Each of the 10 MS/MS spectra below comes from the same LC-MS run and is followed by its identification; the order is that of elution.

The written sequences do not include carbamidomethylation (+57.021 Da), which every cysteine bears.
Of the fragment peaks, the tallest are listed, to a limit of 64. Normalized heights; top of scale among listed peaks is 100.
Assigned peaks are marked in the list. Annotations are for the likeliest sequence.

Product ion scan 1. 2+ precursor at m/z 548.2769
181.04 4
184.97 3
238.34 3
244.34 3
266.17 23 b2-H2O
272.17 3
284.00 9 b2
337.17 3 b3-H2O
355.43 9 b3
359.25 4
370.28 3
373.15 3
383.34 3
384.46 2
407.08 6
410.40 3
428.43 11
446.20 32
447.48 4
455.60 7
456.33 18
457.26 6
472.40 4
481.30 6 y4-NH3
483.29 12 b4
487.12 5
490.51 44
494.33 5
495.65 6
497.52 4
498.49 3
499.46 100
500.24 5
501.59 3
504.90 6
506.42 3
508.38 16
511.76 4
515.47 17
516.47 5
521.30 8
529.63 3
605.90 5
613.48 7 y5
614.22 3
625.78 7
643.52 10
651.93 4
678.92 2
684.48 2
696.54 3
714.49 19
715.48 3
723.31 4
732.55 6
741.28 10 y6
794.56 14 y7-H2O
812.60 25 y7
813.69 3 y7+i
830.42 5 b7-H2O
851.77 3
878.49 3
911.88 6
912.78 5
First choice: WPAKDSYTK - 95%
PTMs: none
Bonds covered: 3 of 8
Precursor neutral mass: 1094.539 Da

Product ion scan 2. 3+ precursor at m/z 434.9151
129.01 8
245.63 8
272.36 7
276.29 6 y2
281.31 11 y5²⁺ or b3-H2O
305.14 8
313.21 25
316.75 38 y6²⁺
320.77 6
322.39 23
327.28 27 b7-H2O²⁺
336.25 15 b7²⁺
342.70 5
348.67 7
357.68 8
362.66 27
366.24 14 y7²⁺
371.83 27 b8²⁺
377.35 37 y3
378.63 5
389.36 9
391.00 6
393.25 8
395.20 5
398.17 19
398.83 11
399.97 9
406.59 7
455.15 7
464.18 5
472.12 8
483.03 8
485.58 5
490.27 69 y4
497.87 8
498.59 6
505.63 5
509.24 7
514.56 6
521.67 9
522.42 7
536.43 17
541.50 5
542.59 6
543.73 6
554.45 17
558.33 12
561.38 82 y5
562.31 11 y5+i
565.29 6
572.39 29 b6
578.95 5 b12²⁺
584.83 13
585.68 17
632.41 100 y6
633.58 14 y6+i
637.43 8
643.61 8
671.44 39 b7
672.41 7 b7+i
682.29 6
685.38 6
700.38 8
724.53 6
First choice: LKGDGTVAAITEK - 99%
PTMs: none
Bonds covered: 7 of 12
Precursor neutral mass: 1301.723 Da

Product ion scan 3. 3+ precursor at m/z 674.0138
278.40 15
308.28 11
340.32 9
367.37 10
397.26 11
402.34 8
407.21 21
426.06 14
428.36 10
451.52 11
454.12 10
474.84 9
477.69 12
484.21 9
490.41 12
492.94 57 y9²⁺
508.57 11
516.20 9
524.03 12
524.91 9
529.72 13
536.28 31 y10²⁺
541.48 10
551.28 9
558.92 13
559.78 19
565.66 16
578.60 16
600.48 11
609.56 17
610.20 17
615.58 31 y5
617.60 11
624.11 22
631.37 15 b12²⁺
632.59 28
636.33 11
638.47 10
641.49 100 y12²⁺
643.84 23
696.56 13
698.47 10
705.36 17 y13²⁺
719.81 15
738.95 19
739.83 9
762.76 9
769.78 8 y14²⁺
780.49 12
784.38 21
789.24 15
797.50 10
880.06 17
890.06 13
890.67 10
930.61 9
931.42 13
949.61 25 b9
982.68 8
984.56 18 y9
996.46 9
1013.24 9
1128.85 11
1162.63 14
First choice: LSPQGQQPLSPQSGSPQQR - 90%
PTMs: none
Bonds covered: 7 of 18
Precursor neutral mass: 2019.020 Da

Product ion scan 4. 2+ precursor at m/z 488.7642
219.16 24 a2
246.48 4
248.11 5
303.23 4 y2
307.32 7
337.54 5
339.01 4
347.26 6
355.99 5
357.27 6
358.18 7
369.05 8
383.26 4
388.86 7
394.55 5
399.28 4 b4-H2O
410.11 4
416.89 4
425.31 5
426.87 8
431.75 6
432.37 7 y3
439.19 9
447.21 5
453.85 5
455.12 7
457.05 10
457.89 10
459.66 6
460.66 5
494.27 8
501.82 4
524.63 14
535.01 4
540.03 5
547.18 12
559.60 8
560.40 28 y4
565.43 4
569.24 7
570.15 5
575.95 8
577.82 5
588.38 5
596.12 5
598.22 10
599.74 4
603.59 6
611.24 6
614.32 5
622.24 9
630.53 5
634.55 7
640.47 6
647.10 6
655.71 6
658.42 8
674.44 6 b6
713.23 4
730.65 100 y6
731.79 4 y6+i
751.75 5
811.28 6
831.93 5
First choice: FVGLQERQ - 95%
PTMs: none
Bonds covered: 4 of 7
Precursor neutral mass: 975.514 Da

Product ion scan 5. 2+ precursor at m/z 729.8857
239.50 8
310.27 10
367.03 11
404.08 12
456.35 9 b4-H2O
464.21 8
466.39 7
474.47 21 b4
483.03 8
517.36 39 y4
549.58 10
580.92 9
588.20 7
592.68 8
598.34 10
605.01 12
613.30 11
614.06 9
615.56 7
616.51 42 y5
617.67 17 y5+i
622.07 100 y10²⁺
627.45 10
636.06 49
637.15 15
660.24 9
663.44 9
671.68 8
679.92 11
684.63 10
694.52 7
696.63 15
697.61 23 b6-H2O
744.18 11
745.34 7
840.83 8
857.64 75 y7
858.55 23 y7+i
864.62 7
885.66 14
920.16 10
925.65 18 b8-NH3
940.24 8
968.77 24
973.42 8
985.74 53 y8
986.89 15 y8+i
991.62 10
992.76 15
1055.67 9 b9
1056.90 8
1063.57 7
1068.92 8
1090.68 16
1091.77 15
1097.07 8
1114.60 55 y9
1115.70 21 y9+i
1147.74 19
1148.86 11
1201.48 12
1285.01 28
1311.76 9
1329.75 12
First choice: SEKEQLQVLNDR - 99%
PTMs: none
Bonds covered: 7 of 11
Precursor neutral mass: 1457.757 Da

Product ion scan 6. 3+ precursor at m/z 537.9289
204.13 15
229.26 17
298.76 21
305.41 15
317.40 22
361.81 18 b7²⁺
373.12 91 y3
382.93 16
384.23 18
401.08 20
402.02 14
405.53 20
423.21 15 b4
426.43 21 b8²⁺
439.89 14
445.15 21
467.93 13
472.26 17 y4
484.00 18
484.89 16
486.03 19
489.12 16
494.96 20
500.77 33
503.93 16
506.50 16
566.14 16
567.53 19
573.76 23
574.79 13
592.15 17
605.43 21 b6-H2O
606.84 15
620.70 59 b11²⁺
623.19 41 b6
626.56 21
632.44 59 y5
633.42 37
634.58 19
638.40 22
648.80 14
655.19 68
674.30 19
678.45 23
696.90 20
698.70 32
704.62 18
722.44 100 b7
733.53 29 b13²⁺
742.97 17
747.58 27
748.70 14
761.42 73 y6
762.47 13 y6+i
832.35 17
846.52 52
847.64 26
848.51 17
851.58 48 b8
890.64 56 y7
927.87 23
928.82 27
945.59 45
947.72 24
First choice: DAHVSIVEECVPEK - 99%
PTMs: only the fixed ones
Bonds covered: 8 of 13
Precursor neutral mass: 1610.765 Da

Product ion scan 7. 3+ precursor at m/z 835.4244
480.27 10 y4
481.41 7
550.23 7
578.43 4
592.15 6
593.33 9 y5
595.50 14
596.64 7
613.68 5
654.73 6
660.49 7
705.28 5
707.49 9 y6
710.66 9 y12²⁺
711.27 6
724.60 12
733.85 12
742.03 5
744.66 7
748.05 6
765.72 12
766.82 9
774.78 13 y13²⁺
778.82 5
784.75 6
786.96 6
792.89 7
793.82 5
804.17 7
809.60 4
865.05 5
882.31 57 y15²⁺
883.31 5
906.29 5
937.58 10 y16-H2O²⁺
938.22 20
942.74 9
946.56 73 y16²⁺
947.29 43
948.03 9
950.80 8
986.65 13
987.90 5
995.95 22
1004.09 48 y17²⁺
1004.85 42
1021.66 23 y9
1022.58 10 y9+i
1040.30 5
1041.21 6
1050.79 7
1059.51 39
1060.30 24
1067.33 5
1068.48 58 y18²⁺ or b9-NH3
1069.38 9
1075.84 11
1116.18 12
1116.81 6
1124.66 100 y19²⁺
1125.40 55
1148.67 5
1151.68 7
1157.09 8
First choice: QKLQDETNQRLEAENNLAAYR - 99%
PTMs: none
Bonds covered: 10 of 20
Precursor neutral mass: 2503.251 Da

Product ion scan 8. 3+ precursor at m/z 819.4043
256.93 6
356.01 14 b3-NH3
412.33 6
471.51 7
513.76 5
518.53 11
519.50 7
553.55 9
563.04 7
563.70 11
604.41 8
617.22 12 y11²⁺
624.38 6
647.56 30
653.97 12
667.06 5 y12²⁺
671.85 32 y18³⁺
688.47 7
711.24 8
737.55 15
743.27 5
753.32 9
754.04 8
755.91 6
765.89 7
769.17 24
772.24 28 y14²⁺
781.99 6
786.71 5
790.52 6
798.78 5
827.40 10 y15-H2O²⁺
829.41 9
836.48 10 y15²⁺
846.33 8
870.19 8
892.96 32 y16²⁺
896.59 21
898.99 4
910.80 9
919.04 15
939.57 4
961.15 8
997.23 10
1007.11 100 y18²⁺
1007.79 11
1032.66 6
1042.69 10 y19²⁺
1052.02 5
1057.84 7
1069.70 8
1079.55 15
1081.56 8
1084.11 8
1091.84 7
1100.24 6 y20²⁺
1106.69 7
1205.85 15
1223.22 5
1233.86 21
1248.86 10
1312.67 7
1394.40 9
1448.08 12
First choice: QEDAPMIEPLVPEETKQTSGEK - 90%
PTMs: none
Bonds covered: 8 of 21
Precursor neutral mass: 2455.191 Da

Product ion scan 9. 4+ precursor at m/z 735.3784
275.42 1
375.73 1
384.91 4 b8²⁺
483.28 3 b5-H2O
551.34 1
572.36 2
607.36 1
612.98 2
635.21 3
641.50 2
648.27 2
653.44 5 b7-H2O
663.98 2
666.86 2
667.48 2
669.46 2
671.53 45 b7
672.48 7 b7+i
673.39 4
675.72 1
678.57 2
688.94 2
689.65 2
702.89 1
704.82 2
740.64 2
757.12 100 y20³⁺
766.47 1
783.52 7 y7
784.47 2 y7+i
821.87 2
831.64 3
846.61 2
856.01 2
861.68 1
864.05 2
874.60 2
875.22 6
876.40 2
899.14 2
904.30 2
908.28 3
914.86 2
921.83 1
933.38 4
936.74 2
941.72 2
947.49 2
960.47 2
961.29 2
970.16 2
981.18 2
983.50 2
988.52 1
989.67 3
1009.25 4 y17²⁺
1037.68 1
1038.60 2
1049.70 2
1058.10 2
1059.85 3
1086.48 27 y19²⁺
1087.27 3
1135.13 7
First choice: TSKPSAVPPGPPVYLDLCYIPNHSNSK - 99%
PTMs: only the fixed ones
Bonds covered: 4 of 26
Precursor neutral mass: 2937.484 Da

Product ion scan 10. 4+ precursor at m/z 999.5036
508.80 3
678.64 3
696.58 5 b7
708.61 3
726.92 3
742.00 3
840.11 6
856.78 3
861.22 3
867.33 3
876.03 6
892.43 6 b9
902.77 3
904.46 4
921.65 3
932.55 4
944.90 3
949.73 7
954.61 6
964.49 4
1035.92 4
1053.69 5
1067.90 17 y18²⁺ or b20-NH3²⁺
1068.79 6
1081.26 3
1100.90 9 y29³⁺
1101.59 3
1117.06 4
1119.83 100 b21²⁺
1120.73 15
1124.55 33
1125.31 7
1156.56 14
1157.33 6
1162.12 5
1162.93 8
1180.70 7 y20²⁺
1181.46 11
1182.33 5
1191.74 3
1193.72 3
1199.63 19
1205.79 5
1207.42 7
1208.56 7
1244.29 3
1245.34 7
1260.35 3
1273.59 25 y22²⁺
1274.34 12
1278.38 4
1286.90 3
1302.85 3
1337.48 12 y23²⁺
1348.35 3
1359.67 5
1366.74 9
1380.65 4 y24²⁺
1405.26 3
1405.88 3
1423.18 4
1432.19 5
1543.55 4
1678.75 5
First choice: KNPSGLVPVLETSQGQLICESAITCEYLDEAYPGKK - 90%
PTMs: only the fixed ones
Bonds covered: 7 of 35
Precursor neutral mass: 3993.985 Da

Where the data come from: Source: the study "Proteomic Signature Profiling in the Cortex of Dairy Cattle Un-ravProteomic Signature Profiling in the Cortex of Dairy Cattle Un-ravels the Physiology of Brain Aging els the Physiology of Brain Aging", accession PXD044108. The sample material stems from Bos taurus. Experimental condition: material: brain cortex; health: healthy; treatment: aged (16-24 years). Peptides were generated by digestion with trypsin. Instrument and fragmentation method: LTQ Orbitrap, CID. Expect fragment mass errors of up to 0.5 m/z.